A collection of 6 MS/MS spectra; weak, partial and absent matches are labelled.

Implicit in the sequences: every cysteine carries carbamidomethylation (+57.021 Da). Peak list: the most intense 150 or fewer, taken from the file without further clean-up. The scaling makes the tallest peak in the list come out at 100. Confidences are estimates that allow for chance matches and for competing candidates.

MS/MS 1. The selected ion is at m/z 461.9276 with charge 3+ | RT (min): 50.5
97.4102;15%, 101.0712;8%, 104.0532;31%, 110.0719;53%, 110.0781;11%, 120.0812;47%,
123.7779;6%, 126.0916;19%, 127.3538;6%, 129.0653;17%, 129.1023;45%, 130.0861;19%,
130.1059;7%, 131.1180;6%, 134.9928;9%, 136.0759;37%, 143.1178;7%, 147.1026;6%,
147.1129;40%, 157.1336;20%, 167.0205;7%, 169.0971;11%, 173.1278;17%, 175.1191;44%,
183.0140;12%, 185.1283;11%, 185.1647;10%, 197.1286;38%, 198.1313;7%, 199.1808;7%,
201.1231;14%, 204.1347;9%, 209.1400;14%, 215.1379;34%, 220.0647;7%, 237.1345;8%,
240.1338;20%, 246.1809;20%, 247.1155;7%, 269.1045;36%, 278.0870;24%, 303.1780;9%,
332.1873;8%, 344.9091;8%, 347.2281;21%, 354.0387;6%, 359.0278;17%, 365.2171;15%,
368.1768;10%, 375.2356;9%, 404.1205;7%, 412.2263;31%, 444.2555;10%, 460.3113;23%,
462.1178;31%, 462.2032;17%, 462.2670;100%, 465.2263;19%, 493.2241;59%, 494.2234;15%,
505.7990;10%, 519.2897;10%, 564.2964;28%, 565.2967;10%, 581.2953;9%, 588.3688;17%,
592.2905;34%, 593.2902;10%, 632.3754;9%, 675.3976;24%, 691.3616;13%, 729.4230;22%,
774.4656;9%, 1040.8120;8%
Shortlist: {"EIMHVVSGALTVK": "99%"}
Mods: none | Backbone bonds with an ion: 8 of 12
Fragment assignments: b4-H2O (493.2241); imm. H (110.0719); y1-H2O (129.1023); y1 (147.1129); a2 (215.1379); b5-H2O (592.2905); imm. M (104.0532); y7 (675.3976); y4 (460.3113); y3 (347.2281); y2 (246.1809); y1-NH3 (130.0861); y6 (588.3688); b4-H2O isotope (494.2234); b6-H2O (691.3616); y10++ (505.7990); b5-H2O isotope (593.2902); y8 (774.4656); b4-H2O++ (247.1155); y1-H2O isotope (130.1059)

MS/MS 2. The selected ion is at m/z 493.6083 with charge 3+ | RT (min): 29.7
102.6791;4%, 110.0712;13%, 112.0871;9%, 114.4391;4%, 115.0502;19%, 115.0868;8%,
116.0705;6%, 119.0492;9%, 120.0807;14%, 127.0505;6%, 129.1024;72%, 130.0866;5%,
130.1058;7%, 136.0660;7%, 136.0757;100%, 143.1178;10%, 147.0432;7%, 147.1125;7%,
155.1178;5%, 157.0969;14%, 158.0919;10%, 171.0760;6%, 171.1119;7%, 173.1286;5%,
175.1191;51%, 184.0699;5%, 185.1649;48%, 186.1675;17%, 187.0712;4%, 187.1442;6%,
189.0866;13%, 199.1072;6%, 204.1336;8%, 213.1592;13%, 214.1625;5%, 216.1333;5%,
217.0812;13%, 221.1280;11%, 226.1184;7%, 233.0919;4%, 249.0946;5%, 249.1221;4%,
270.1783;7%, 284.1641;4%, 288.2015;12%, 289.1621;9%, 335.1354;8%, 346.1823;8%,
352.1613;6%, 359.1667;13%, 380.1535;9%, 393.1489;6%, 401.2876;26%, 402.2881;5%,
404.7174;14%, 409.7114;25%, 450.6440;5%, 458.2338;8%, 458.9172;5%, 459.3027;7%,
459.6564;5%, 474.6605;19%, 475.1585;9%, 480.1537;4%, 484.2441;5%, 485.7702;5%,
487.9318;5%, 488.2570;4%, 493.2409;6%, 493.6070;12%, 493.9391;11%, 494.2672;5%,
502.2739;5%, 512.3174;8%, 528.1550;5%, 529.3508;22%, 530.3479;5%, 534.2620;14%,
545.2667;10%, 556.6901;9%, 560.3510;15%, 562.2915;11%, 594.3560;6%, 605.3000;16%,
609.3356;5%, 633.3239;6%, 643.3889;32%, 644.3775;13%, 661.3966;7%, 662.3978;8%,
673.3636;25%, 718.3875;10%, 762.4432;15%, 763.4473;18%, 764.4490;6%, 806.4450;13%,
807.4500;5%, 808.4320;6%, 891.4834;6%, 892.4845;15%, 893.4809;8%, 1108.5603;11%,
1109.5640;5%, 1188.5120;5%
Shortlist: {"SDRVSKYNQLLR": "99%"}
Mods: none | Backbone bonds with an ion: 9 of 11
Fragment assignments: imm. Y (136.0757); y1 (175.1191); y5 (643.3889); y3 (401.2876); b6 (673.3636); b7-H2O++ (409.7114); y4 (529.3508); y6 (806.4450); b3 (359.1667); parent+++ (493.6070); y2 (288.2015); parent+++ isotope (493.9391); b5 (545.2667); y1-NH3 (158.0919); imm. R-NH3 (112.0871); b4 (458.2338); y4-NH3 (512.3174); internal SKYN (493.2409); y6 isotope (807.4500); y3 isotope (402.2881); parent-NH3+++ (487.9318)

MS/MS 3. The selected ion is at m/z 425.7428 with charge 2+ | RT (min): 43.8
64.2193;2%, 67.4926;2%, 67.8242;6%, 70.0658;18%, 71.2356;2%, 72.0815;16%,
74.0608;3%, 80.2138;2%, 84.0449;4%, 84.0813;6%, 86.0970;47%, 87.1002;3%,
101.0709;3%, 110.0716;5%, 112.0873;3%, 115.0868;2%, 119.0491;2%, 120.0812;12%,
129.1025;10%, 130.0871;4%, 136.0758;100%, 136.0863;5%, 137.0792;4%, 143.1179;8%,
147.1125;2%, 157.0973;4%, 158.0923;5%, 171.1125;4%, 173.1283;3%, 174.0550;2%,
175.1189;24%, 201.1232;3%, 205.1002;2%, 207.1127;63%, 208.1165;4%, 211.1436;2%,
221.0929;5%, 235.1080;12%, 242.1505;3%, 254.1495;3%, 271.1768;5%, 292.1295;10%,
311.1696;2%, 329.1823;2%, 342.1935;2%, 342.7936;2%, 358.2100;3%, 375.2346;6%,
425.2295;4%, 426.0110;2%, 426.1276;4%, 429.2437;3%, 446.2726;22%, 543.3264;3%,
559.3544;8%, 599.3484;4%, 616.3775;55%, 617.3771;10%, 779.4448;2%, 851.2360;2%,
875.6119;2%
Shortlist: {"AYGLASLR": "95%"}
Mods: none | Backbone bonds with an ion: 6 of 7
Fragment assignments: imm. Y (136.0758); a2 (207.1127); y6 (616.3775); imm. L/I (86.0970); y1 (175.1189); y4 (446.2726); b2 (235.1080); b3 (292.1295); y6 isotope (617.3771); internal GL-CO (143.1179); y5 (559.3544); y3 (375.2346); y1-NH3 (158.0923); y2-NH3 (271.1768); internal YG (221.0929); internal GL (171.1125); y6-NH3 (599.3484); a2 isotope (208.1165); imm. Y isotope (137.0792); internal SL-CO (173.1283); internal SL (201.1232); internal GLA (242.1505); y3-NH3 (358.2100); imm. L/I isotope (87.1002); imm. R-NH3 (112.0873); y4-NH3 (429.2437); y7 (779.4448); internal GLAS (329.1823)

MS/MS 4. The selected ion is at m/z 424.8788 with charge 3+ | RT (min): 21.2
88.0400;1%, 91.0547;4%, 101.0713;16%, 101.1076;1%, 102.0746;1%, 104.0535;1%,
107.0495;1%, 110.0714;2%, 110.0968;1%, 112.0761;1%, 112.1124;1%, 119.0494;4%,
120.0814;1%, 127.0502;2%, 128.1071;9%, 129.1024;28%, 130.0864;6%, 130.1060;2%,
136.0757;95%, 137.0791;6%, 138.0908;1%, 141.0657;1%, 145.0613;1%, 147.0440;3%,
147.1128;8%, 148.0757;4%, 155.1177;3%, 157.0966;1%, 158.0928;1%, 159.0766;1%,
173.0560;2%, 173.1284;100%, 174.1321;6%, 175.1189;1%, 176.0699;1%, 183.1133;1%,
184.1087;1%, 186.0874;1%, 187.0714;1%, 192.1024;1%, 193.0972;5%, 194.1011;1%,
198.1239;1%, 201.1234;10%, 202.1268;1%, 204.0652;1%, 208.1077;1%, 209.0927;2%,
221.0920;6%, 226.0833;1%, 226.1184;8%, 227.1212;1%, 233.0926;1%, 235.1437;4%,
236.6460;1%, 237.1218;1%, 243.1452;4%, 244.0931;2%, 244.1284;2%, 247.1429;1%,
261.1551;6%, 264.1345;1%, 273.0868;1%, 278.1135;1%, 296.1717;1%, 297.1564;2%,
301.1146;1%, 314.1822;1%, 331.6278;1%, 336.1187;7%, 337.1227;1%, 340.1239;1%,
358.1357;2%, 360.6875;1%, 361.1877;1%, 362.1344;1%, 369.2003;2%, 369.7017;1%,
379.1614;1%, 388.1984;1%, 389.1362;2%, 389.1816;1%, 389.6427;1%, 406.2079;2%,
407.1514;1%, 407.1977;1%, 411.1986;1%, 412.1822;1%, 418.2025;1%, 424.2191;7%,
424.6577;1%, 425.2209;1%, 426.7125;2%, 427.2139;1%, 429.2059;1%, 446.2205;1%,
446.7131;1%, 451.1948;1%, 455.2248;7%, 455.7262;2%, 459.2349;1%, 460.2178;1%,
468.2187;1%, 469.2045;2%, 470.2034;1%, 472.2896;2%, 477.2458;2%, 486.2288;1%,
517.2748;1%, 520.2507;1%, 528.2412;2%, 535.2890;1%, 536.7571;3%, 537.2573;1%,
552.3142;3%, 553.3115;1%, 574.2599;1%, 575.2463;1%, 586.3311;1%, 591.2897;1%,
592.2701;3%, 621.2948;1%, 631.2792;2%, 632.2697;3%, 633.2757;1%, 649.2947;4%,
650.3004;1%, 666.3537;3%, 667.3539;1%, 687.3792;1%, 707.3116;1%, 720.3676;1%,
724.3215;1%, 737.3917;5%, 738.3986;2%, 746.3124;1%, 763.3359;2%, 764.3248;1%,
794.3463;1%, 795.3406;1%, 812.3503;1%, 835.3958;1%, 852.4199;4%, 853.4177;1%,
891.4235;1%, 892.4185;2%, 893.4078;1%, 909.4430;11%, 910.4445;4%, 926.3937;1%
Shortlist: {"LYSGIWDGSFK": "35%", "LSYGIWDGSFK": "5%"}
These differ by one swap of neighbours.
Fragment assignments for the first candidate: imm. Y (136.0757); y1-H2O (129.1024); y8 (909.4430); y1 (147.1128); y8++ (455.2248); y1-NH3 (130.0864); imm. Y isotope (137.0791); y8 isotope (910.4445); y7 (852.4199); y7++ (426.7125); y8++ isotope (455.7262); b8 (892.4185); y1-H2O isotope (130.1060); b6 (720.3676); b7 (835.3958); y7 isotope (853.4177); y7++ isotope (427.2139); y8-NH3++ (446.7131); y7-NH3++ (418.2025); imm. F (120.0814); y8-H2O (891.4235); imm. K (101.1076); imm. D (88.0400); internal DGSF (407.1514); y8-H2O++ (446.2205)

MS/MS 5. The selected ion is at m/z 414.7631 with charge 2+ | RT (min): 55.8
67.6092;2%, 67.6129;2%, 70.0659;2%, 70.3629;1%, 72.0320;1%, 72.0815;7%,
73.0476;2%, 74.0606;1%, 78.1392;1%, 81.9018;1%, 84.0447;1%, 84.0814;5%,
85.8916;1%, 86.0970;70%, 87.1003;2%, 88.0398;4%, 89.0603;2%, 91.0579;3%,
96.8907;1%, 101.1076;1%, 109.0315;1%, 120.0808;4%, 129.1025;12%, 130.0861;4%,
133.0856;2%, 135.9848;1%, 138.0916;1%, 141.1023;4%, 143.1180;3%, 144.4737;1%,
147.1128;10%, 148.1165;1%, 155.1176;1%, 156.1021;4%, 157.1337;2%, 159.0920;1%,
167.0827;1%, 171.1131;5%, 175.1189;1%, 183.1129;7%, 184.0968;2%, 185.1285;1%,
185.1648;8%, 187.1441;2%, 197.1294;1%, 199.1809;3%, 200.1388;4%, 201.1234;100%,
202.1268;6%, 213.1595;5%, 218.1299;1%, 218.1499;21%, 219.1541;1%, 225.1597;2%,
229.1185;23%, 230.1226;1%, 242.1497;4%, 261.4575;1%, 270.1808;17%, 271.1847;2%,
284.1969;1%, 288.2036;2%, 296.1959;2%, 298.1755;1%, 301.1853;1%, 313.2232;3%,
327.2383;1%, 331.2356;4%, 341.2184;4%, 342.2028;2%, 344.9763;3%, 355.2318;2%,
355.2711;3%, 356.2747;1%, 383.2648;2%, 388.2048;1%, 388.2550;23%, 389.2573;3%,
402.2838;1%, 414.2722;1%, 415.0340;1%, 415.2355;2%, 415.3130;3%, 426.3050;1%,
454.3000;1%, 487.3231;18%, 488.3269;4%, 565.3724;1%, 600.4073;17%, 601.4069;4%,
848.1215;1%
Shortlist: {"DLLVGLAK": "95%"}
Mods: none | Backbone bonds with an ion: 6 of 7
Fragment assignments: a2 (201.1234); imm. L/I (86.0970); y4 (388.2550); b2 (229.1185); y2 (218.1499); y5 (487.3231); y6 (600.4073); internal LVG (270.1808); y1-H2O (129.1025); y1 (147.1128); internal LV-CO (185.1648); imm. V (72.0815); a2 isotope (202.1268); imm. K-NH3 (84.0814); internal LV (213.1595); internal GL (171.1131); y2-H2O (200.1388); internal VGLA (341.2184); y6 isotope (601.4069); y1-NH3 (130.0861); a1 (88.0398); internal GLA (242.1497); y3 (331.2356); y5 isotope (488.3269); y4 isotope (389.2573); internal GL-CO (143.1180); y3-H2O (313.2232); imm. L/I isotope (87.1003); internal LLVG (383.2648); internal LA-CO (157.1337); b3 (342.2028); internal LVG isotope (271.1847); b2 isotope (230.1226); internal LA (185.1285); y2 isotope (219.1541); imm. K (101.1076); y1 isotope (148.1165)

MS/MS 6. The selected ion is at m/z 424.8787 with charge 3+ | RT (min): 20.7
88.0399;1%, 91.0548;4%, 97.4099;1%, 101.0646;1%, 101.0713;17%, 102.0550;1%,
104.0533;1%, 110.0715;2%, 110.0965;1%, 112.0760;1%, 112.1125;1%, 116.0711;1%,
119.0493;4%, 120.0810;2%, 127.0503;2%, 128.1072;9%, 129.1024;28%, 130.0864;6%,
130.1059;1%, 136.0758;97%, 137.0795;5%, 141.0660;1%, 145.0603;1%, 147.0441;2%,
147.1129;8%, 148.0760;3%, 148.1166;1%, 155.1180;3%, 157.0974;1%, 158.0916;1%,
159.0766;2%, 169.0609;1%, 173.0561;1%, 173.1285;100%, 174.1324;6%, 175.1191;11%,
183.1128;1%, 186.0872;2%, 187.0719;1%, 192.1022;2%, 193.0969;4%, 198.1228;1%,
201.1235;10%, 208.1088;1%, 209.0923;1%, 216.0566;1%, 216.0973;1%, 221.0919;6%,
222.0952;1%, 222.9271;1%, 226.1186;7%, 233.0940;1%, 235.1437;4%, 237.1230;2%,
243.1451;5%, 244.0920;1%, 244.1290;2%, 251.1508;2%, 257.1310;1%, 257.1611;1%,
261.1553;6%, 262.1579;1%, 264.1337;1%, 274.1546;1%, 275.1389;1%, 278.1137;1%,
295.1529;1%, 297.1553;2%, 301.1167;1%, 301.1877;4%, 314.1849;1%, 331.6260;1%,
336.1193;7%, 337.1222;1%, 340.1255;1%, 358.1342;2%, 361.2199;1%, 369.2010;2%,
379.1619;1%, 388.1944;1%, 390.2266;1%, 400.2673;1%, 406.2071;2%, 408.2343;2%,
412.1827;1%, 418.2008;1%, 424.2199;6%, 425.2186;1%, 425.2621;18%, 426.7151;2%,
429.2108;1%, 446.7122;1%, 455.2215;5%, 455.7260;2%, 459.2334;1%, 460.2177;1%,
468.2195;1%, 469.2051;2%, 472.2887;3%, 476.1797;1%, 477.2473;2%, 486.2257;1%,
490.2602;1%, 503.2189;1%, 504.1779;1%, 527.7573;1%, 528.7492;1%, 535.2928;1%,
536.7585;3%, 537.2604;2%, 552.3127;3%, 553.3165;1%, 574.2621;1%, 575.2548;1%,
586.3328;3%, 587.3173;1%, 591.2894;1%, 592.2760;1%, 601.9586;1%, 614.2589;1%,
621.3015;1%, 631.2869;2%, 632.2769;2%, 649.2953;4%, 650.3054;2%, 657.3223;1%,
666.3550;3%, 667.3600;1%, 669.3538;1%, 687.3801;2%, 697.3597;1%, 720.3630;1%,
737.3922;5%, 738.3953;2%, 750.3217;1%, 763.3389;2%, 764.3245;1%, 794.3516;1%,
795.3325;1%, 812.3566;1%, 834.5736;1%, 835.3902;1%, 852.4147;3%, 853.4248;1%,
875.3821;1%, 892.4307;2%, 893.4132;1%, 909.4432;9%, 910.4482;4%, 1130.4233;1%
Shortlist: unknown

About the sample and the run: The peptides result from digestion with trypsin. Note that the data were acquired on Q Exactive with HCD fragmentation.